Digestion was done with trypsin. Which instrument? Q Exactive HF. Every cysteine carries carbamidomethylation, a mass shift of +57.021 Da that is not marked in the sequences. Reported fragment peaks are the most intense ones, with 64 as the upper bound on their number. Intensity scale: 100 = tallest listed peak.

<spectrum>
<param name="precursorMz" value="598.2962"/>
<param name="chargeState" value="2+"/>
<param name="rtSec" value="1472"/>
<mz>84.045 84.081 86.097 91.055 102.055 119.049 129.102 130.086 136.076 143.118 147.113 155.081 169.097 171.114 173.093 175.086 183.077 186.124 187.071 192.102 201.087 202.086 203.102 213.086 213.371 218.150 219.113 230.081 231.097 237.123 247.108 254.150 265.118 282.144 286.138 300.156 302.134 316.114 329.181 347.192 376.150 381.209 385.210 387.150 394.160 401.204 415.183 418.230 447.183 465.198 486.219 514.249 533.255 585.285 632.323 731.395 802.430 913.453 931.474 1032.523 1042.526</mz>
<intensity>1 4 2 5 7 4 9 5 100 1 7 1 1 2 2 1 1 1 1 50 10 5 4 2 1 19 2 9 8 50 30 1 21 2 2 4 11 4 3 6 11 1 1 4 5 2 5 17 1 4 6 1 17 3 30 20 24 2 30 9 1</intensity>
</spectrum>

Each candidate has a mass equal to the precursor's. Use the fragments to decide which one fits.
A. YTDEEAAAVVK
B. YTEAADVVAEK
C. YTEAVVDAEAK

C: YTEAVVDAEAK.

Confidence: 99%
Annotated peaks: [(84.045, "immonium E-H2O"), (84.081, "immonium K-NH3"), (102.055, "immonium E"), (129.102, "y1-H2O+"), (130.086, "y1-NH3+"), (136.076, "immonium Y"), (143.118, "int AV-CO"), (147.113, "y1+"), (171.114, "int AV"), (173.093, "int EA-CO"), (183.077, "int EA-H2O"), (187.071, "int DA"), (201.087, "int EA"), (203.102, "int TE-CO"), (213.086, "int TE-H2O"), (218.150, "y2+"), (231.097, "int TE"), (237.123, "a2+"), (247.108, "b2-H2O+"), (265.118, "b2+"), (282.144, "int EAV-H2O"), (286.138, "int VDA"), (300.156, "int EAV"), (302.134, "int TEA"), (316.114, "int DAE"), (329.181, "y3-H2O+"), (347.192, "y3+"), (376.150, "b3-H2O+"), (385.210, "int AVVD"), (387.150, "int DAEA"), (394.160, "b3+"), (401.204, "y4-NH3+"), (415.183, "int VDAE"), (418.230, "y4+"), (447.183, "b4-H2O+"), (465.198, "b4+"), (533.255, "y5+"), (632.323, "y6+"), (731.395, "y7+"), (802.430, "y8+"), (931.474, "y9+"), (1032.523, "y10+")]